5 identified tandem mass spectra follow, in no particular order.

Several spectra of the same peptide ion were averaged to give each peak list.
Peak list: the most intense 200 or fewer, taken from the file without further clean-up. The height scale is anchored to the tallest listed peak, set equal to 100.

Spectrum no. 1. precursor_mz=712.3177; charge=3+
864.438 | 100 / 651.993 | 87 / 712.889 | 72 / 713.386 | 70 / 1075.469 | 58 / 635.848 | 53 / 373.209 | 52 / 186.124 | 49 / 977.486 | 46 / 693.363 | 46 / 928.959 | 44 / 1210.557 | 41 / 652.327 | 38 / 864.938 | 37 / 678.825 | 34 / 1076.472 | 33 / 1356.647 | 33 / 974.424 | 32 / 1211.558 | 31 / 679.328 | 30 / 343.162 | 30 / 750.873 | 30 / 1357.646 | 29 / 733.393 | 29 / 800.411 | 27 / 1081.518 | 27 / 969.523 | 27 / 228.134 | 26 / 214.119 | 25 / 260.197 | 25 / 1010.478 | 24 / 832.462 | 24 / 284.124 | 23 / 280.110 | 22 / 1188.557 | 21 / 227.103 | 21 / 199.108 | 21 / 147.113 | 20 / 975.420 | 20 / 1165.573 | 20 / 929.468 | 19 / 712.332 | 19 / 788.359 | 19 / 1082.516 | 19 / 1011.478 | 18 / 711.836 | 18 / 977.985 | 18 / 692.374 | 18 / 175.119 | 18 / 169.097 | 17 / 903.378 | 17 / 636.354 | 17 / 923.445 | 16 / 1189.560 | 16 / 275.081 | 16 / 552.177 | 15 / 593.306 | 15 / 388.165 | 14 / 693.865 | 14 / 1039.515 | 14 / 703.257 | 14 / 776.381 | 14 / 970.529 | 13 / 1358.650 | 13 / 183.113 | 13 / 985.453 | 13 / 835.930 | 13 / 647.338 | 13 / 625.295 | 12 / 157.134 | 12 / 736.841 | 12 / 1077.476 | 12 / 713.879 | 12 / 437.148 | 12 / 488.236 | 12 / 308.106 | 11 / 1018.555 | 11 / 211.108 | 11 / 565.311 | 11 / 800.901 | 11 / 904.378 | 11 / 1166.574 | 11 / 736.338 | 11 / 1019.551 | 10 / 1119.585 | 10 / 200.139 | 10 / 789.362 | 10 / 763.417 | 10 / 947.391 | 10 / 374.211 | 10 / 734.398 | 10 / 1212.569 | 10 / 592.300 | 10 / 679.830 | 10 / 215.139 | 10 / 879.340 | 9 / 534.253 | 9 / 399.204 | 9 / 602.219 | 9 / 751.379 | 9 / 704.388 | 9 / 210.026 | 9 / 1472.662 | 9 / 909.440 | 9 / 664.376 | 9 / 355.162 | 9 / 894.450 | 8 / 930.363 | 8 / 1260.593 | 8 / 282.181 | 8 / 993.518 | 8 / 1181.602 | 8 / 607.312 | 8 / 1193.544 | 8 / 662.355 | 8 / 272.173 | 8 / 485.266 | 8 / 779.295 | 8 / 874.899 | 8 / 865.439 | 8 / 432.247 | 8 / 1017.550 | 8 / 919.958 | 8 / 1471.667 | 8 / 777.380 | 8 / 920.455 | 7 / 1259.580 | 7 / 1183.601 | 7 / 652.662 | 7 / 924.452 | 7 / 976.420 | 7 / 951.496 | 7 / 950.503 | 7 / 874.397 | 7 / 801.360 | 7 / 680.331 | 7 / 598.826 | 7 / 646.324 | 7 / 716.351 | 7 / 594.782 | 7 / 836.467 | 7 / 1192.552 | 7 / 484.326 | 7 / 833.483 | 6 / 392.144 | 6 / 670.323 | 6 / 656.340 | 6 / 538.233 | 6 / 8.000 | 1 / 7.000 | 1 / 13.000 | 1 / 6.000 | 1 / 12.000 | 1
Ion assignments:
ion	m/z
y1	147.113
a2	200.139
b2-NH3	211.108
b2	228.134
internal PAL	282.181
internal DPA	284.124
y3	373.209
y3 M+1	374.211
b3	388.165
internal FED	392.144
internal C(cam)FE	437.148
y4	488.236
y9^2+	538.233
internal C(cam)FED	552.177
y10^2+	594.782
y5	625.295
y12^2+	678.825
y12^2+ M+1	679.328
y12^2+ M+2	679.830
y12^2+ M+3	680.331
y13^2+	736.338
y13^2+ M+1	736.841
b6	779.295
y6	788.359
y6 M+1	789.362
y15^2+	874.397
y15^2+ M+1	874.899
y7	903.378
y7 M+1	904.378
b8	947.391
y8	974.424
y8 M+1	975.420
y8 M+2	976.420
y9	1075.469
y9 M+1	1076.472
y9 M+2	1077.476
y10	1188.557
y10 M+1	1189.560
y11	1259.580
y11 M+1	1260.593
y12	1356.647
y12 M+1	1357.646
y12 M+2	1358.650
y13	1471.667
y13 M+1	1472.662
Rank 1: INC(cam)FEDPALTADYHDPEK
P(correct): 99%
Monoisotopic mass: 2133.9313 Da | Backbone bonds with an ion: 14 of 17

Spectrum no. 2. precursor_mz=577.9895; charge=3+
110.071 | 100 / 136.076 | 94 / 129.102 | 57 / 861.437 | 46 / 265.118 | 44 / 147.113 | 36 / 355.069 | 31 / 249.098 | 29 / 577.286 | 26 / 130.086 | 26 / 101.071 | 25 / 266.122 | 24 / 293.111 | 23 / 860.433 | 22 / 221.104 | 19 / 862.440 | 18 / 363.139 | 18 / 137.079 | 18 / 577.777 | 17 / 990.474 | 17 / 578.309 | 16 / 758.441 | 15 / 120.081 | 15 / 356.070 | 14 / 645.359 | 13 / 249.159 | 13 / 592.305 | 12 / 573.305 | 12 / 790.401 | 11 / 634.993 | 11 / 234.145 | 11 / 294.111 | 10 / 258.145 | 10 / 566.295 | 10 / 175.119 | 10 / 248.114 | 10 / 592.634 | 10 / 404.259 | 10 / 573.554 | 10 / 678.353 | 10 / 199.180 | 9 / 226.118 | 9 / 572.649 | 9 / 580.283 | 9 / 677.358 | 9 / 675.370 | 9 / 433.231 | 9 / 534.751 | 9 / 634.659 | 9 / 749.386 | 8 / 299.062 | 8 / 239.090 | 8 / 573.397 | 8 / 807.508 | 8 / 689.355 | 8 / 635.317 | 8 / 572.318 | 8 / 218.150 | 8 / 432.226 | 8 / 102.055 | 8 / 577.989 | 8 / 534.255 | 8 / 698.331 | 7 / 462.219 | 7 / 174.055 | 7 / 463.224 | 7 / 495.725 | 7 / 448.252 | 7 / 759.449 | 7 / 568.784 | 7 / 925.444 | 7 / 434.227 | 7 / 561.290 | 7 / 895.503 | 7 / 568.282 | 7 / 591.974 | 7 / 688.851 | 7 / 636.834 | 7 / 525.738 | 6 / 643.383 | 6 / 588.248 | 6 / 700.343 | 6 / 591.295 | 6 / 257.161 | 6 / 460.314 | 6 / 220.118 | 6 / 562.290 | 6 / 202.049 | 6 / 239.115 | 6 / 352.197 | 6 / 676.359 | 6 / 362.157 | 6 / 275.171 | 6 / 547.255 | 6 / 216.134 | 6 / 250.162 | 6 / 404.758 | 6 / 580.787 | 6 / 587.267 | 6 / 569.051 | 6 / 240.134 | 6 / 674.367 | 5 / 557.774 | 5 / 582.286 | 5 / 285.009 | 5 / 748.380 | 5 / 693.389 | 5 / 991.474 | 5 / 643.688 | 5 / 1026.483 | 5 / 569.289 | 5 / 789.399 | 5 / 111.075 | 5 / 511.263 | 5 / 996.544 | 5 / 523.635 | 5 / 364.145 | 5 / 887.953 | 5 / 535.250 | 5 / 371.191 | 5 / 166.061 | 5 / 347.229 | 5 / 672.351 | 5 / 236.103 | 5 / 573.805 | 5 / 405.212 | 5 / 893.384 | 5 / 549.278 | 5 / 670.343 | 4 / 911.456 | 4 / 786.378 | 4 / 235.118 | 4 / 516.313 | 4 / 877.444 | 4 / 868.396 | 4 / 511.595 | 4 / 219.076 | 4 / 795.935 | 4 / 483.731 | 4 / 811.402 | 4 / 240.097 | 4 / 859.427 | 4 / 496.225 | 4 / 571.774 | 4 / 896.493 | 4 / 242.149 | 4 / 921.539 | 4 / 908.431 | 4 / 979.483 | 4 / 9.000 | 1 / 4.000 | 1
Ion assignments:
ion	m/z
imm. Q	101.071
imm. H	110.071
imm. H M+1	111.075
y1-H2O	129.102
y1-NH3	130.086
y1	147.113
y2-H2O	216.134
y2	234.145
y3	347.229
internal THL	352.197
y7^2+	404.259
y7^2+ M+1	404.758
y4	460.314
b9-NH3^2+	571.774
parent-NH3^3+	572.318
parent-NH3^3+ M+1	572.649
y5	573.397
parent^3+	577.989
b9^2+	580.283
b9^2+ M+1	580.787
b10^2+	636.834
b5	698.331
y7	807.508
b6	811.402
b7-NH3	908.431
y8	921.539
b7	925.444
Rank 1: W(diox)QTHLINPHIILSK
P(correct): 99%
Monoisotopic mass: 1730.9468 Da | Backbone bonds with an ion: 8 of 13 | Protein match: Ribosome-associated inhibitor A (raiA, P0AD49)

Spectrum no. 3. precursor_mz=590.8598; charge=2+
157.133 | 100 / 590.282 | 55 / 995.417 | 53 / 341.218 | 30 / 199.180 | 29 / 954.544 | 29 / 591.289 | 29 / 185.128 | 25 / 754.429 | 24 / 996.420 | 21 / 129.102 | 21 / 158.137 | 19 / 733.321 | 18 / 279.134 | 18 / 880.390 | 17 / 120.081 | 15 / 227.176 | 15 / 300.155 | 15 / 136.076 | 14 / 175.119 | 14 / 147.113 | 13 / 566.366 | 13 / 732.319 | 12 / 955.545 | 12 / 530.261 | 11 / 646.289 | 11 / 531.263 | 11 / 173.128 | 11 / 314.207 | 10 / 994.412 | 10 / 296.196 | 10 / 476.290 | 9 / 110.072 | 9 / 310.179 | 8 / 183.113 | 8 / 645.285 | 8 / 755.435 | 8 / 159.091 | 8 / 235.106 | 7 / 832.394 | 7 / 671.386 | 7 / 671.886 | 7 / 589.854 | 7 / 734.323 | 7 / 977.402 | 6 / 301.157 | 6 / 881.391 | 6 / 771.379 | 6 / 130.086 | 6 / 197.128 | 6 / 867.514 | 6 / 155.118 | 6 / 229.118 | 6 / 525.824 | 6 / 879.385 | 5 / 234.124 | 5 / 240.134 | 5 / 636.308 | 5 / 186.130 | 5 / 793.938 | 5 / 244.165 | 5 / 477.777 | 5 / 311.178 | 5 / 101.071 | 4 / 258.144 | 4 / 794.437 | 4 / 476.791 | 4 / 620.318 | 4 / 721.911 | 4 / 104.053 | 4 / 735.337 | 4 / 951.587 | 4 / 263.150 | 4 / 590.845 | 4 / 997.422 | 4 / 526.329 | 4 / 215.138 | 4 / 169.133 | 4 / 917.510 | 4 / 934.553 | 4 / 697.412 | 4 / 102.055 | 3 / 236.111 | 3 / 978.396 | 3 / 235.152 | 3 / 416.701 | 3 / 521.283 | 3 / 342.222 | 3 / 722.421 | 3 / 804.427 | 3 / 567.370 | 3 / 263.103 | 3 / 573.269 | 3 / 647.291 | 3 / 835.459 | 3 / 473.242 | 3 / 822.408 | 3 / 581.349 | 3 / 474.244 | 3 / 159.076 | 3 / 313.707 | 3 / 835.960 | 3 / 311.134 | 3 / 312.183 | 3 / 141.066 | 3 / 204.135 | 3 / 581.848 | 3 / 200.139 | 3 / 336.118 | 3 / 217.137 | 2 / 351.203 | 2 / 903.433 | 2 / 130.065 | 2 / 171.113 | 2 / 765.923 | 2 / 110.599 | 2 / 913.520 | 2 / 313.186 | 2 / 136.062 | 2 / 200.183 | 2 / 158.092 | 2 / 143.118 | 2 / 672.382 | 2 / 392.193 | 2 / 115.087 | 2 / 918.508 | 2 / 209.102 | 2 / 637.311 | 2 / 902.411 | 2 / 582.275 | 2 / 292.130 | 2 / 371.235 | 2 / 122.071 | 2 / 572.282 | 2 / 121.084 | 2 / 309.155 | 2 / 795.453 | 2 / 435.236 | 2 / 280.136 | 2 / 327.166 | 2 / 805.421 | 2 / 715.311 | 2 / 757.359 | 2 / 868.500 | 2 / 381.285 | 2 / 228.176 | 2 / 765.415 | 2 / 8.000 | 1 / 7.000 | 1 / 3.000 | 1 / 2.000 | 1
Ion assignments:
ion	m/z
imm. M	104.053
y1-H2O	129.102
y1-NH3	130.086
y1	147.113
a2	199.180
a2 M+1	200.183
b2	227.176
b2 M+1	228.176
internal SIG-H2O	240.134
y2	244.165
internal SIG	258.144
b3-H2O	296.196
b3	314.207
y3	341.218
y3 M+1	342.222
internal LSIG	371.235
y9^2+	477.777
y5	566.366
y5 M+1	567.370
y6	697.412
y7	754.429
y7 M+1	755.435
y8	867.514
y9	954.544
y9 M+1	955.545
Rank 1: LLSIGMPKPPK
P(correct): 99%
Monoisotopic mass: 1179.7050 Da | Backbone bonds with an ion: 8 of 10

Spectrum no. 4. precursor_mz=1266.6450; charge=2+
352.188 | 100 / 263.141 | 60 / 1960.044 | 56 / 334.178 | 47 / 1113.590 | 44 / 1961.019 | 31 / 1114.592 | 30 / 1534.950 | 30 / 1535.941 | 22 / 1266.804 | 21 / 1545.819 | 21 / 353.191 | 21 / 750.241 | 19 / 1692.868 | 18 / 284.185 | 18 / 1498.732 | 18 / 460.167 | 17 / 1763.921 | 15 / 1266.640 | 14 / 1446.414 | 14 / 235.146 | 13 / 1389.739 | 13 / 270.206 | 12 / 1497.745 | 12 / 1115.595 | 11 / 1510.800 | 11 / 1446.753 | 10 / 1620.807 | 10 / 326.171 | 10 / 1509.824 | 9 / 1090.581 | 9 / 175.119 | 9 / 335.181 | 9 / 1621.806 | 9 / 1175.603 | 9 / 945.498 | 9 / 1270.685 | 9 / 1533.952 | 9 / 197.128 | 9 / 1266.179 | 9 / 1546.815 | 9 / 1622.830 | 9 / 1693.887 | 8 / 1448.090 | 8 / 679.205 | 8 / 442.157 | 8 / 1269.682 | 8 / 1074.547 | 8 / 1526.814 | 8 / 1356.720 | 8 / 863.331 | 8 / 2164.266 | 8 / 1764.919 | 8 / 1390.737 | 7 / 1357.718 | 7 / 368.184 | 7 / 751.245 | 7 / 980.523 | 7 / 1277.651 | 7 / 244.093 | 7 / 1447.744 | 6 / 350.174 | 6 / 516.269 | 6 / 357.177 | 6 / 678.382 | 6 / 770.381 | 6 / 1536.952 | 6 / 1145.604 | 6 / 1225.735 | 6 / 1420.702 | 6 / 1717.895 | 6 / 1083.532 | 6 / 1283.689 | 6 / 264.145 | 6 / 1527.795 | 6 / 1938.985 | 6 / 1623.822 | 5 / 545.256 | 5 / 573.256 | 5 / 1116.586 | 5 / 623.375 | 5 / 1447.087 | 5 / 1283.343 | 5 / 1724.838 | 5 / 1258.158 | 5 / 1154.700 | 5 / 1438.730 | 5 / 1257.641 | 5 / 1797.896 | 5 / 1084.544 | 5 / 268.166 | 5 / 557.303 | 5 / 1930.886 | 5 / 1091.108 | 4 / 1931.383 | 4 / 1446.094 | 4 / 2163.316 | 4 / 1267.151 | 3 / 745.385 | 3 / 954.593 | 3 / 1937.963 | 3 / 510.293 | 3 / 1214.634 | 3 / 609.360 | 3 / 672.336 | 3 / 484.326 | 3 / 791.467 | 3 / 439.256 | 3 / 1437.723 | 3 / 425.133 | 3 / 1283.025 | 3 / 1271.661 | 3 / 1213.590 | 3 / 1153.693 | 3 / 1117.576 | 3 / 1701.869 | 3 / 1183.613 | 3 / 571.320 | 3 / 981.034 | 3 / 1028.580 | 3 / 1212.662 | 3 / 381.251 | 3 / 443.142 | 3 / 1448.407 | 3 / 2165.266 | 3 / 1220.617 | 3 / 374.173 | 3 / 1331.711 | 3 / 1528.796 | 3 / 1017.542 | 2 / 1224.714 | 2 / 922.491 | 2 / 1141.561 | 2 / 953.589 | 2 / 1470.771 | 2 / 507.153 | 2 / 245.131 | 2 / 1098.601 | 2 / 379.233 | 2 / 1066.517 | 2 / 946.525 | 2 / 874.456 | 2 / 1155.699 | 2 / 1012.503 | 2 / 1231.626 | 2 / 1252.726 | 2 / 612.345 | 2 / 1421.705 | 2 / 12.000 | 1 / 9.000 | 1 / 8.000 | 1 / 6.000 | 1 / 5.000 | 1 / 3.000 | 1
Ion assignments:
ion	m/z
y1	175.119
b2	244.093
internal PVA	268.166
internal IPVA	381.251
internal EIPV	439.256
b4-H2O	442.157
b4-NH3	443.142
b4	460.167
a5	545.256
internal PVAFGV	571.320
b5	573.256
y6	745.385
y8	945.498
y18^2+	980.523
y18^2+ M+1	981.034
y9	1074.547
y10	1175.603
parent-H2O^2+	1257.641
parent-H2O^2+ M+1	1258.158
parent^2+	1266.640
parent^2+ M+1	1267.151
y12	1389.739
y12 M+1	1390.737
y13-H2O	1470.771
y14-H2O	1527.795
y14-H2O M+1	1528.796
y14	1545.819
y14 M+1	1546.815
y15	1692.868
y15 M+1	1693.887
y16	1763.921
y16 M+1	1764.919
y18	1960.044
y18 M+1	1961.019
Rank 1: QDSEIPVAFGVLTTESIEQAIER
P(correct): 98%
Monoisotopic mass: 2531.2755 Da | Backbone bonds with an ion: 12 of 22 | Protein match: 6,7-dimethyl-8-ribityllumazine synthase (ribE, P61714)

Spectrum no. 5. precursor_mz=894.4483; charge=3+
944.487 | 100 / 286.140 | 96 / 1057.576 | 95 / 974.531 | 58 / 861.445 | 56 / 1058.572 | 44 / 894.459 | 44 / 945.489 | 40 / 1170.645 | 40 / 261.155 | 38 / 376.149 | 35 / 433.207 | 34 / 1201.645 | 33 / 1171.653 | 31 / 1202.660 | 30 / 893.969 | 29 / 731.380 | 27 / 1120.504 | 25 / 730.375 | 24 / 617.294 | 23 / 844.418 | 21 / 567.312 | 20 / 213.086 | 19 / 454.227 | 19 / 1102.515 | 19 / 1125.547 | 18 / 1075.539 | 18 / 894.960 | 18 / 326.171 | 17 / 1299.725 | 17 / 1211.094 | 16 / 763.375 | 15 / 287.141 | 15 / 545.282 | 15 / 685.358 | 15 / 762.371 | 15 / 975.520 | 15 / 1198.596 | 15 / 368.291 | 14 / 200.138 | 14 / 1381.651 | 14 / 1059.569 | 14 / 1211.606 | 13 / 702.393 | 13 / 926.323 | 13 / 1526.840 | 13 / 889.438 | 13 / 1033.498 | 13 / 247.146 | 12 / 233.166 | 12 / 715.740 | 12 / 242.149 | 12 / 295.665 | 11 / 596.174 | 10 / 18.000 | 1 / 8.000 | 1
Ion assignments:
ion	m/z
internal FV	247.146
y2	261.155
b3	286.140
b3 M+1	287.141
b4	433.207
y6	762.371
y7-NH3	844.418
y7	861.445
y15^2+	889.438
parent^3+	894.459
y16-H2O^2+	944.487
y8	974.531
y8 M+1	975.520
b9	1033.498
y18^2+	1075.539
b10-H2O	1102.515
b10	1120.504
y20^2+	1198.596
b21^2+	1211.094
b21^2+ M+1	1211.606
Rank 1: DGIFVEDKESPYVN(deam)LIVTREDNK
P(correct): 90%
Monoisotopic mass: 2680.3232 Da | Backbone bonds with an ion: 10 of 22 | Protein match: D-methionine-binding lipoprotein MetQ (metQ, P28635)

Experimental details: Species sampled: Escherichia coli. The technique used to fragment the peptides was HCD.